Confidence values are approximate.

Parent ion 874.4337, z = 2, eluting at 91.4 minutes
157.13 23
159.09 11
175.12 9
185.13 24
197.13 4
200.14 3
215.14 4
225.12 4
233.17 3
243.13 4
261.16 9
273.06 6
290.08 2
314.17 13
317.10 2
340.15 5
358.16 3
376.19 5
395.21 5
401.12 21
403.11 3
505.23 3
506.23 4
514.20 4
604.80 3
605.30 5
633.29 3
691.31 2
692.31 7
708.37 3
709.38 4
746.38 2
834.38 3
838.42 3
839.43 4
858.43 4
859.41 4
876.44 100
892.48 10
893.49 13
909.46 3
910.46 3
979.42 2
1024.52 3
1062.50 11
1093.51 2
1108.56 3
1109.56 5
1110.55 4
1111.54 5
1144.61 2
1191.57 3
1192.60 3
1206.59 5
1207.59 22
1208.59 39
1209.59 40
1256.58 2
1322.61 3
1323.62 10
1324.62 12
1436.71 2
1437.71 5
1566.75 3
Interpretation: ALELDPSNAEALEGYR [90%]
Elemental formula: C75H118N20O28 | Error: +5.9 ppm | Matched intensity: 22% | Bond coverage: 7 of 15 | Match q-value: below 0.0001 | Observed mass: 1746.853 Da | Order not shown by the fragments: A1-L2, L4-D5, P6-E10, L12-E13, G14-Y15
Peaks accounted for:
y1 175.12
y3 395.21
y6 708.37
y11 1206.59
b2 185.13
b3 314.17
b11 1111.54
b12-NH3 1207.59
a2 157.13
int(ELD-H2O) 340.15
int(ELD) 358.16

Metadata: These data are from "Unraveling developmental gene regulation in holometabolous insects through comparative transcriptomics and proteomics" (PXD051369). Sample: Bombyx mori. Sample conditions: material: whole animal; time: egg, freshly laid (white); stage: egg. Digestion was done with trypsin. These are HCD spectra acquired on Orbitrap Exploris 480.